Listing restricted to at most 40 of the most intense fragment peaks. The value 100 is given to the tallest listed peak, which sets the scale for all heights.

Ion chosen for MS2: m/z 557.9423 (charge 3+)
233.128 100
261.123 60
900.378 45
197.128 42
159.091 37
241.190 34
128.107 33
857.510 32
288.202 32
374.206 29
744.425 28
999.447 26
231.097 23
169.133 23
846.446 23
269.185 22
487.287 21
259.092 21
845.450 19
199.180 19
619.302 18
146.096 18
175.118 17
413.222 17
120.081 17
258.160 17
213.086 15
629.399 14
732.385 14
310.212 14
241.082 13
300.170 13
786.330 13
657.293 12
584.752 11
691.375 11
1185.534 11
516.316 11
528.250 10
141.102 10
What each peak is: 233.128 -> a2 | 261.123 -> b2 | 900.378 -> y7 | 159.091 -> Imm-W | 374.206 -> b3 | 999.447 -> y8 | 231.097 -> int(EE-CO) | 487.287 -> b4 | 259.092 -> int(EE) | 175.118 -> y1 | 413.222 -> y3 | 120.081 -> Imm-F | 241.082 -> int(EE-H2O) | 300.170 -> int(IW) | 786.330 -> y6 | 657.293 -> y5 | 584.752 -> y9-NH3²⁺ | 1185.534 -> y9 | 528.250 -> y4
Proposed peptide: [Delta:H(2)C(2)]-SFLIWVNEEDHTR
ID confidence: fairly confident, 85%
Lower-ranked matches: none
Explained intensity: 53%; Bonds covered: 10 of 12; Observed mass: 1670.805 Da; Order not fixed by the main ion series: S1-F2, H11-T12

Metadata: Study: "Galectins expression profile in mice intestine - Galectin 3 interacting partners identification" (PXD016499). Species: Mus musculus. Enzymatic digestion was performed using trypsin. Fragmented by HCD.